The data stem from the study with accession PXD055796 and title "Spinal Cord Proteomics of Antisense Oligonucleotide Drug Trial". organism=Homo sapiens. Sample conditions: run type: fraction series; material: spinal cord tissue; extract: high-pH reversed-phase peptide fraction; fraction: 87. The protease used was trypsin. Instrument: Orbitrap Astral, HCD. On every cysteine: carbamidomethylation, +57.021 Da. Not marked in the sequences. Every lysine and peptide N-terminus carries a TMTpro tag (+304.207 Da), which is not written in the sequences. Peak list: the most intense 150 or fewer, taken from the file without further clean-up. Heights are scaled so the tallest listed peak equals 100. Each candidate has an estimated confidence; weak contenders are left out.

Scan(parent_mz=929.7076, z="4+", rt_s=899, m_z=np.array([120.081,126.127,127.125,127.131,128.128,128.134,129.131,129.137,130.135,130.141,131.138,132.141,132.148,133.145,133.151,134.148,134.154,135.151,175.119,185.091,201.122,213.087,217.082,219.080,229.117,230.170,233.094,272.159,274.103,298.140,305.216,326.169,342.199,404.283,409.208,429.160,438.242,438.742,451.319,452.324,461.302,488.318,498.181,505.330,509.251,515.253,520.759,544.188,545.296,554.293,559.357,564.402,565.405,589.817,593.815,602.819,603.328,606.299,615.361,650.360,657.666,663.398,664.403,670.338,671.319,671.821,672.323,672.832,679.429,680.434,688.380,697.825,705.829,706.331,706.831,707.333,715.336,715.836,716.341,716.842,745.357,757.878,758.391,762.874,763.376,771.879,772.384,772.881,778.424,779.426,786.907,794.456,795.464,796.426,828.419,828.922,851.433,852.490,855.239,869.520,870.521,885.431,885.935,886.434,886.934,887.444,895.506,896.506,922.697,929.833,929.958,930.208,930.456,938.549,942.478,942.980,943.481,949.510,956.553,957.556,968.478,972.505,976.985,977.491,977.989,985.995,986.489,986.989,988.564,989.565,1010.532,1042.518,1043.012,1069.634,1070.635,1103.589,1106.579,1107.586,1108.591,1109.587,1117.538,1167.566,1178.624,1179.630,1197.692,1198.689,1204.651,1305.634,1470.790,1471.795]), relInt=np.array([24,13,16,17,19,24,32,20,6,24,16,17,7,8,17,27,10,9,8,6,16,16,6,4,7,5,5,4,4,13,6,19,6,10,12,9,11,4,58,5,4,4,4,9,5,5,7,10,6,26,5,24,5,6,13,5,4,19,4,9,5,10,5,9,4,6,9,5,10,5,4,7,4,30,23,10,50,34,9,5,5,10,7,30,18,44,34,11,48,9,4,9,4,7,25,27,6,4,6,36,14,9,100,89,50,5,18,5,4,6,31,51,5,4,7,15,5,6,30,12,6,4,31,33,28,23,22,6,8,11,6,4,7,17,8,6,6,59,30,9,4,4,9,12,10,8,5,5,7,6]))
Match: YRGDQDATMSILDISMMTGFAPDTDDLK
How sure: confident, 99%
PTMs: only the fixed ones
Elemental formula: C147[13C]14H257N35[15N]4O54S3
Cleavages seen: 18 of 27
Protein: Complement C3 (C3, P01024)
Position in protein: 1392-1419
Observed mass: 3714.801 Da
Marked peaks: 120.081 -> imm. F | 126.127 -> tag reporter | 127.125 -> tag reporter | 127.131 -> tag reporter | 128.128 -> tag reporter | 128.134 -> tag reporter | 129.131 -> tag reporter | 129.137 -> tag reporter | 130.135 -> tag reporter | 130.141 -> tag reporter | 131.138 -> tag reporter | 132.141 -> tag reporter | 132.148 -> tag reporter | 133.145 -> tag reporter | 133.151 -> tag reporter | 134.148 -> tag reporter | 134.154 -> tag reporter | 135.151 -> tag reporter | 185.091 -> internal PD-CO | 201.122 -> internal SI | 213.087 -> internal PD | 217.082 -> internal DT | 219.080 -> internal MS | 229.117 -> internal LD | 233.094 -> internal TM | 305.216 -> cleaved tag | 342.199 -> internal ILD | 429.160 -> internal PDTD | 451.319 -> y(1) | 452.324 -> y(1) M+1 | 544.188 -> internal PDTDD | 545.296 -> y(7)-H2O 2+ | 554.293 -> y(7) 2+ | 564.402 -> y(2) | 565.405 -> y(2) M+1 | 589.817 -> y(8) 2+ | 606.299 -> b(8) 2+ | 663.398 -> b(3)-H2O | 664.403 -> b(3)-H2O M+1 | 671.821 -> b(9) 2+ | 672.323 -> b(9) 2+ M+1 | 679.429 -> y(3) | 680.434 -> y(3) M+1 | 706.331 -> b(10)-H2O 2+ | 706.831 -> b(10)-H2O 2+ M+1 | 707.333 -> b(10)-H2O 2+ M+2 | 715.336 -> b(10) 2+ | 715.836 -> b(10) 2+ M+1 | 716.341 -> b(10) 2+ M+2 | 716.842 -> b(10) 2+ M+3 | 762.874 -> b(11)-H2O 2+ | 763.376 -> b(11)-H2O 2+ M+1 | 771.879 -> b(11) 2+ | 772.384 -> b(11) 2+ M+1 | 772.881 -> b(11) 2+ M+2 | 778.424 -> b(4)-H2O | 779.426 -> b(4)-H2O M+1 | 794.456 -> y(4) | 795.464 -> y(4) M+1 | 796.426 -> b(4) | 828.419 -> b(12) 2+ | 828.922 -> b(12) 2+ M+1 | 885.935 -> b(13) 2+ | 886.434 -> b(13) 2+ M+1 | 886.934 -> b(13) 2+ M+2 | 895.506 -> y(5) | 896.506 -> y(5) M+1 | 942.478 -> b(14) 2+ | 942.980 -> b(14) 2+ M+1 | 943.481 -> b(14) 2+ M+2 | 976.985 -> b(15)-H2O 2+ | 977.491 -> b(15)-H2O 2+ M+1 | 977.989 -> b(15)-H2O 2+ M+2 | 985.995 -> b(15) 2+ | 986.489 -> b(15) 2+ M+1 | 986.989 -> b(15) 2+ M+2 | 1010.532 -> y(6) | 1042.518 -> b(16)-H2O 2+ | 1043.012 -> b(16)-NH3 2+ | 1107.586 -> y(7) | 1108.591 -> y(7) M+1 | 1109.587 -> y(7) M+2 | 1167.566 -> b(18) 2+ | 1178.624 -> y(8) | 1179.630 -> y(8) M+1
Another precursor seems to contribute: VTASDPLDTLGSEGALSPGGVASLLR [z=3] - 175.119 -> y(1) | 488.318 -> y(4) | 505.330 -> b(2) | 559.357 -> y(5) | 869.520 -> y(9) | 956.553 -> y(10) | 988.564 -> b(7) | 1069.634 -> y(11) | 1103.589 -> b(8) | 1197.692 -> y(13) | 1470.790 -> y(16)